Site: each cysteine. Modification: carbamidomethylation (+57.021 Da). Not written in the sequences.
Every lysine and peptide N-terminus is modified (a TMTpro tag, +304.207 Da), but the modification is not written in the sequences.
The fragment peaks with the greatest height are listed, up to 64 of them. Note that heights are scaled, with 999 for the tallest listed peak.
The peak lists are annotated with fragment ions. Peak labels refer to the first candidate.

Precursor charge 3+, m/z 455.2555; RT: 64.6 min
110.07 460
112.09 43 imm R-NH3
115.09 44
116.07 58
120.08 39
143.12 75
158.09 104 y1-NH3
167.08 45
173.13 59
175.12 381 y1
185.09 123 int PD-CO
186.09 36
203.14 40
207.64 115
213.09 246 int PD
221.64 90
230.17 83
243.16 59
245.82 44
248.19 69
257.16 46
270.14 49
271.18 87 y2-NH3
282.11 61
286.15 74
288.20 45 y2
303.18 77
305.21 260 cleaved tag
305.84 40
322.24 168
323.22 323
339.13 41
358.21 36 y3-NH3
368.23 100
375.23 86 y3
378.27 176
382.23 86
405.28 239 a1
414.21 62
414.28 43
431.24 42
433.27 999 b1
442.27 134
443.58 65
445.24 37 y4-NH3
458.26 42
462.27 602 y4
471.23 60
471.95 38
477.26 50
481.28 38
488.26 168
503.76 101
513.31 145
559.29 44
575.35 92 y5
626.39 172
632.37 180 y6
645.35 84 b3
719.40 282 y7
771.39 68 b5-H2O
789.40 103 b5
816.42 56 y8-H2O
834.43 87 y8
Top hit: QPDSGISSIR (confident)
Mods: only the fixed ones
Precursor error: +1.4 ppm
Explained intensity: 53%
Backbone bonds with an ion: 9 of 9
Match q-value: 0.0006
Taxon: Homo sapiens
Neutral mass: 1362.745 Da
Residues the ladder does not order: none

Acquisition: The sample originates from Homo sapiens. Digest: trypsin. Fragmentation by HCD; spectra measured on Orbitrap Exploris 480.